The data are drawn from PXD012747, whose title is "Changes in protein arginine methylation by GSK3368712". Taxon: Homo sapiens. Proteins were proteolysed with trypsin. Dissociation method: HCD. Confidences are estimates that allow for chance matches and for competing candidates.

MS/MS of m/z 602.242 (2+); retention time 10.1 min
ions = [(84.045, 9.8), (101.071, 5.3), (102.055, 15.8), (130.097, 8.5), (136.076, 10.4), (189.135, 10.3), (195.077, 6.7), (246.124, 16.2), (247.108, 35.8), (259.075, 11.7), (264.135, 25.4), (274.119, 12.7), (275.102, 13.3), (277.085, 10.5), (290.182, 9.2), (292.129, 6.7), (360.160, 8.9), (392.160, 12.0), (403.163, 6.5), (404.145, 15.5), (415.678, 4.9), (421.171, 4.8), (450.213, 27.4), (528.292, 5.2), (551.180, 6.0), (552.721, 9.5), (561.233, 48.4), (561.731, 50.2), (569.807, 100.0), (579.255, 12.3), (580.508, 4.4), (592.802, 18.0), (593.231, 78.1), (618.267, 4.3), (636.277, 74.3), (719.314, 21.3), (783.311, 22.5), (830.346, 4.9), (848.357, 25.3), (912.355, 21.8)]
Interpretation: QYEM(+15.99)GEC(+57.02)TR(+14.02) - near certain
Elemental formula: C47H74N14O19S2
Calculated monoisotopic mass: 1202.4696 Da
Precursor neutral mass: 1202.469 Da
Fragment matches:
y1	189.14
y2	290.18
y3	450.21
y4	579.26
y5	636.28
y6	783.31
y6 2+	392.16
y7	912.36
b2	292.13
b3	421.17
y5-H2O	618.27
y6-CH4SO	719.31
y6-CH4SO 2+	360.16
y7-CH4SO	848.36
b2-H2O	274.12
b2-NH3	275.10
b3-H2O	403.16
b3-NH3	404.15
b4-NH3	551.18
b5-CH4SO	561.23
a1	101.07
a2	264.14
precursor-H2O 2+	593.23
internal EM(+15.99)-H2O	259.08
internal EM(+15.99)	277.09
imm(E-H2O)	84.05
imm(E)	102.06
imm(Y)	136.08